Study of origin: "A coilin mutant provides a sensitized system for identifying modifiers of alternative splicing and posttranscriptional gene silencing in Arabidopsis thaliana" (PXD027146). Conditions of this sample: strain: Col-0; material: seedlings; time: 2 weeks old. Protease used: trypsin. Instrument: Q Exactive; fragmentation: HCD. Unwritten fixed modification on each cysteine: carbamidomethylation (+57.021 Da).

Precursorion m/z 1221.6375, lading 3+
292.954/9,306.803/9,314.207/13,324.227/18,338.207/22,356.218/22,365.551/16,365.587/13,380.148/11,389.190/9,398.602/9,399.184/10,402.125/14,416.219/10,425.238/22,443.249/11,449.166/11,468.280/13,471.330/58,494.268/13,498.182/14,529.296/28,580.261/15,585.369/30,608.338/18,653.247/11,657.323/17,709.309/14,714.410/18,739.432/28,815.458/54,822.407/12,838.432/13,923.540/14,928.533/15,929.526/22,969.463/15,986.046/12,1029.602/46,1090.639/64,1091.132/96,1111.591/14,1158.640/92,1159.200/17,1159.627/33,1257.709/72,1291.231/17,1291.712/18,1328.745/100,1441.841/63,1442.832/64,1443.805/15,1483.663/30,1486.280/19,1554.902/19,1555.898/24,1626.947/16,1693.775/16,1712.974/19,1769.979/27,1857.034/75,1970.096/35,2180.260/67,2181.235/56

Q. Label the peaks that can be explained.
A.
* 314.207 = LLS internal
* 324.227 = IPI internal
* 338.207 = b3-H2O
* 356.218 = b3
* 380.148 = SYE internal
* 402.125 = NGDD internal
* 425.238 = b4-H2O
* 443.249 = b4
* 468.280 = PIISG internal
* 471.330 = y4
* 585.369 = y5
* 714.410 = y6
* 815.458 = y7
* 928.533 = y8
* 969.463 = b8
* 1029.602 = y9
* 1090.639 = y21++
* 1091.132 = y21++ isotope
* 1158.640 = y10
* 1257.709 = y11
* 1328.745 = y12
* 1441.841 = y13
* 1442.832 = y13 isotope
* 1483.663 = b13
* 1554.902 = y14
* 1555.898 = y14 isotope
* 1693.775 = b15
* 1712.974 = y16
* 1769.979 = y17
* 1857.034 = y18
* 1970.096 = y19
* 2180.260 = y21

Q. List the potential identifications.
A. ELLSSYEFNGDDIPIISGSALLAVETLTENPKVK - confident

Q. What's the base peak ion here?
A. Peak m/z 1328.745 -> y12: the last 12 residues (AVETLTENPKVK), charge 1+.

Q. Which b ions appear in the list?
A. b3, b4, b8, b13 and b15.